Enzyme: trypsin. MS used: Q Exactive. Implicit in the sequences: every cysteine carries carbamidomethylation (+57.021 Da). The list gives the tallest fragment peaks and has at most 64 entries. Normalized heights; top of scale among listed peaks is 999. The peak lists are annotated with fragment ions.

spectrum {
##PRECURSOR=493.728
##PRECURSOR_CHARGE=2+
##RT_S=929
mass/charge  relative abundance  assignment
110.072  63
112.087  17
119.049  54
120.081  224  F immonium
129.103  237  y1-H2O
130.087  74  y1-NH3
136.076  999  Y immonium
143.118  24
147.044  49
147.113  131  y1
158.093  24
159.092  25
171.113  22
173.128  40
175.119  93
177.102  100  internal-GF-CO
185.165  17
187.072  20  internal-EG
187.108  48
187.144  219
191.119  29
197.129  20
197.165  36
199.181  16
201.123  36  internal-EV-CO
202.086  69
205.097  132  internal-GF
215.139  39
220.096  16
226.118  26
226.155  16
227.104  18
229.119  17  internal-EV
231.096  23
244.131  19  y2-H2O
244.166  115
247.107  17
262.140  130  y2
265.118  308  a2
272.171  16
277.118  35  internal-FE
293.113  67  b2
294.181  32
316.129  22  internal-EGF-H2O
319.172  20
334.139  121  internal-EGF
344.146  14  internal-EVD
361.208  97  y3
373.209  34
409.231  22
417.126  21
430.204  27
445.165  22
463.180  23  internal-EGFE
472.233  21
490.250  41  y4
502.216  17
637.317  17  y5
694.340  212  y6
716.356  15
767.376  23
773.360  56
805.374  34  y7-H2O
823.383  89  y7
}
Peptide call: YEGFEVDK (confidence 0.99)
Mods: none
Elemental formula: C45H63N9O16
Monoisotopic mass: 985.4393 Da
Intensity explained: 69%
Backbone bonds with an ion: 7 of 7
Precursor neutral mass: 985.441 Da